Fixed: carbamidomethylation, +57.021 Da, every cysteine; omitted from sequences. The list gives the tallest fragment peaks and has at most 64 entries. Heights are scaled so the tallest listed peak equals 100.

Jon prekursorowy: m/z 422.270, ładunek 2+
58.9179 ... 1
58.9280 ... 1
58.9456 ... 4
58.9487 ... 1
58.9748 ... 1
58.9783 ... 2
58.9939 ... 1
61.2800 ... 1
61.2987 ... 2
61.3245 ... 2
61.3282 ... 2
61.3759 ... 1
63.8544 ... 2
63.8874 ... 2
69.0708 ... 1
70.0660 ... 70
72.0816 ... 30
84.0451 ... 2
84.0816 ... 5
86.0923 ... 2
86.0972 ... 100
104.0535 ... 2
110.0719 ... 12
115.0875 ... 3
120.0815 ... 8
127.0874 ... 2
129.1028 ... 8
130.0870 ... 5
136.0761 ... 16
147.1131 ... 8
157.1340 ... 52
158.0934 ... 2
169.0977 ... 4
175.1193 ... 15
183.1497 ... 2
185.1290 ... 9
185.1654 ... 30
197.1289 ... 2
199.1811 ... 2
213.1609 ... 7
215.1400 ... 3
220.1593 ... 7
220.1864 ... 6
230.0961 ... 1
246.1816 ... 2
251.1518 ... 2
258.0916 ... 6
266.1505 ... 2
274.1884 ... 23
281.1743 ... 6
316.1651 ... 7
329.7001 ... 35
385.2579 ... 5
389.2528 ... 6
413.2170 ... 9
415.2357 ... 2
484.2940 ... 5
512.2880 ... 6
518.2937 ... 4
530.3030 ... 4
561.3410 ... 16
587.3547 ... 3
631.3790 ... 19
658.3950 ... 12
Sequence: LVIENKK 0.55; alternatively VILETLR 0.05
Another sequence also explains some of the peaks.
Assigned peaks (top candidate):
V immonium	72.0816
E-H2O immonium	84.0451
K-NH3 immonium	84.0816
L/I immonium	86.0972
y1-H2O	129.1028
y1-NH3	130.0870
y1	147.1131
a2	185.1654
b2	213.1609
y3	389.2528
y4	518.2937
y5	631.3790

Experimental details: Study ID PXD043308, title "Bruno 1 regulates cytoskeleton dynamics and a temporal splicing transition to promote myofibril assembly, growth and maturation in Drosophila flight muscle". The sample analysed here came from Drosophila melanogaster. Protein cleavage by trypsin. Tandem mass spectra were obtained on Q Exactive HF by means of HCD fragmentation.